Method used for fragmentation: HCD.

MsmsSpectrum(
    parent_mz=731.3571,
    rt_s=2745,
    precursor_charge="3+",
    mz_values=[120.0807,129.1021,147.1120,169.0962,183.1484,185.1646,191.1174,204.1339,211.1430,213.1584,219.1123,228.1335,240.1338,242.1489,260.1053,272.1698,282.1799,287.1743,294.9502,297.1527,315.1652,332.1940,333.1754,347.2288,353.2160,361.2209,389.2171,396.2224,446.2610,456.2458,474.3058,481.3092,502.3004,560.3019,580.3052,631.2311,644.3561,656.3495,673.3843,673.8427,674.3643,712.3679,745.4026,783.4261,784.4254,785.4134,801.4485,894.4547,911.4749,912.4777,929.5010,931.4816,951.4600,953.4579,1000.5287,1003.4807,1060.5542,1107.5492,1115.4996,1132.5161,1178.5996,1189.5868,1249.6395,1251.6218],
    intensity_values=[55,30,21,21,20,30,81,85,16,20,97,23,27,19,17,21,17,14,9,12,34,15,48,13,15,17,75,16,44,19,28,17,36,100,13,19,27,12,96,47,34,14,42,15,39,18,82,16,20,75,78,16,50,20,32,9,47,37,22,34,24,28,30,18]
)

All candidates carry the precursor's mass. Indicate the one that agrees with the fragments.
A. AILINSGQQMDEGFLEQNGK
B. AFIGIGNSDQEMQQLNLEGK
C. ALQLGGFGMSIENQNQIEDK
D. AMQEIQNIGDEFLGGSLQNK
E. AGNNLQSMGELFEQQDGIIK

B, sequence AFIGIGNSDQEMQQLNLEGK. b and y ions matched: 2 for A, 16 for B, 1 for C, 4 for D and 4 for E.

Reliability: 99%
Annotated peaks: 147.1120 y1, 204.1339 y2, 333.1754 y3, 446.2610 y4, 560.3019 y5, 673.3843 y6, 801.4485 y7, 929.5010 y8, 1060.5542 y9, 1189.5868 y10, 219.1123 b2, 332.1940 b3, 389.2171 b4, 502.3004 b5, 1003.4807 b10, 1132.5161 b11, 129.1021 y1-H2O, 315.1652 y3-H2O, 783.4261 y7-H2O, 784.4254 y7-NH3, 912.4777 y8-NH3, 456.2458 y8-H2O 2+, 1115.4996 b11-NH3, 191.1174 a2, 361.2209 a4, 474.3058 a5, 228.1335 int(LN), 242.1489 int(QL), 260.1053 int(MQ), 120.0807 F immonium